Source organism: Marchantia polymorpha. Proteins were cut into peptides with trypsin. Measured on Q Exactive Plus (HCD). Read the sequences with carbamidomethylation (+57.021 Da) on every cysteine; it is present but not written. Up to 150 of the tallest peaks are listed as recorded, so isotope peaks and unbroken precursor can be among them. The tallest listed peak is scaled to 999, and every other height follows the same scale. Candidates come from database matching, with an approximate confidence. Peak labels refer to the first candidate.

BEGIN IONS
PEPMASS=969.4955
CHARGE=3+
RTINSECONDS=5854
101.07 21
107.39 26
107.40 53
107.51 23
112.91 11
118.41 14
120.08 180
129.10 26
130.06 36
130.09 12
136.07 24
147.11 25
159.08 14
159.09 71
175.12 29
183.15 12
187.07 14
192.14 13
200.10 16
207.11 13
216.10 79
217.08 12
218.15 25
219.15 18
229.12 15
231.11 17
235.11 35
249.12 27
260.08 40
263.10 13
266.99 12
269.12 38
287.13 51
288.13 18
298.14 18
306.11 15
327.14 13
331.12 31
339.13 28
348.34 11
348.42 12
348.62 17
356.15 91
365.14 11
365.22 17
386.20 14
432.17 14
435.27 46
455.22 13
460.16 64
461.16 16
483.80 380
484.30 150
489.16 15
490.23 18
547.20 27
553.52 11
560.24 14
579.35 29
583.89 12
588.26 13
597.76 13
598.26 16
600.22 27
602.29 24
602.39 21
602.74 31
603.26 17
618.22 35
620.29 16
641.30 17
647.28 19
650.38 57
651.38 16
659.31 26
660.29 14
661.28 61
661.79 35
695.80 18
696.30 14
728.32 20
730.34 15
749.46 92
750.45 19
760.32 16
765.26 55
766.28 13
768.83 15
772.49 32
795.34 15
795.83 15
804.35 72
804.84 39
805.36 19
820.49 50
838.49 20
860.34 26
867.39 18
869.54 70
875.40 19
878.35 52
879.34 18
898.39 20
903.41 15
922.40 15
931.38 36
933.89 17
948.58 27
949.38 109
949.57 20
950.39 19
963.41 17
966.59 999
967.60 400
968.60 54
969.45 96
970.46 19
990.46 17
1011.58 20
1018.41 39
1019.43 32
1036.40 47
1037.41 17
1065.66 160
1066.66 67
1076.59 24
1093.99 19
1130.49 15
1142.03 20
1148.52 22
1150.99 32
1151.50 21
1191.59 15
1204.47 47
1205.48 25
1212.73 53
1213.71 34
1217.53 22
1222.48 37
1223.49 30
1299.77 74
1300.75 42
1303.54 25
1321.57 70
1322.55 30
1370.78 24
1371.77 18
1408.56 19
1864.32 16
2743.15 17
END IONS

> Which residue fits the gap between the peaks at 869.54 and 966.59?
Here the gap is 97.05, a match for proline (P) with its residue mass of 97.05.

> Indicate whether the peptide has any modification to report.
Yes. On the peptide: oxidation on M8.

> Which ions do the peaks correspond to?
y1 = 147.11, y2 = 218.15, y6 = 602.39, y8 = 772.49, y9 = 869.54, y9^2 = 435.27, y10 = 966.59, y10^2 = 483.80, y11 = 1065.66, y12 = 1212.73, y13 = 1299.77, y13^2 = 650.38, y14 = 1370.78, b3 = 260.08, b4 = 331.12, b5 = 460.16, b6 = 547.20, b7 = 618.22, b8 = 765.26, b9 = 878.35, b10 = 949.38, b11 = 1036.40, b12 = 1222.48, b13 = 1321.57, y1-H2O = 129.10, y1-NH3 = 130.09, y10-H2O = 948.58, b7-H2O = 600.22, b9-H2O = 860.34, b10-H2O = 931.38, b11-H2O = 1018.41, b12-H2O = 1204.47, b13-H2O = 1303.54, int. DA = 187.07, int. QA = 200.10, int. SF-CO = 207.11, int. SQ = 216.10, int. ES = 217.08, int. SF = 235.11, int. SQA-H2O = 269.12, int. SQA = 287.13, int. SAM[+15.9949] = 306.11, int. PPGL = 365.22, int. PPGLTI = 579.35, imm. Q = 101.07, imm. F = 120.08, imm. W = 159.09, y10^2 M+1 = 484.30, b10 M+1 = 950.39, y10 M+1 = 967.60, y10 M+2 = 968.60, b11 M+1 = 1037.41, y11 M+1 = 1066.66, b12-H2O M+1 = 1205.48, b12 M+1 = 1223.49

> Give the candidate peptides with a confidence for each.
SGDAESAM[+15.9949]LASWVSQASFVPPGLTIAVAK
Reliability: almost certain, 99%
Could also be: -

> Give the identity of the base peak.
Ion: y10. m/z: 966.59. Corresponds to the last 10 residues (PPGLTIAVAK), charge 1+.